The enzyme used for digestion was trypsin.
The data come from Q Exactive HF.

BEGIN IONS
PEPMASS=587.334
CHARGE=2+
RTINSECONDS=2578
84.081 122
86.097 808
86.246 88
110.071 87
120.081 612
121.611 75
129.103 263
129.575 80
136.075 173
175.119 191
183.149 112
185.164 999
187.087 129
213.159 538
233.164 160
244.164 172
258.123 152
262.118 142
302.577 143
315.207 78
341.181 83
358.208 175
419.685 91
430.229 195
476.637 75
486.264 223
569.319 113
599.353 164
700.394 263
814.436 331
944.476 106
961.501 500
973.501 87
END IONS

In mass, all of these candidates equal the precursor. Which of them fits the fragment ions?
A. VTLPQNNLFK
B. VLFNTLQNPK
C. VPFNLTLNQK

Candidate B. Per candidate, the matched b and y ions number 0 for A, 8 for B and 0 for C.

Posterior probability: 0.99
Interpreted peaks: 84.081 -> imm K-NH3, 86.097 -> imm L/I, 120.081 -> imm F, 129.103 -> y1-H2O, 185.164 -> a2, 213.159 -> b2, 244.164 -> y2, 262.118 -> int(FN), 341.181 -> y3-NH3, 358.208 -> y3, 486.264 -> y4, 599.353 -> y5, 700.394 -> y6, 814.436 -> y7, 944.476 -> y8-NH3, 961.501 -> y8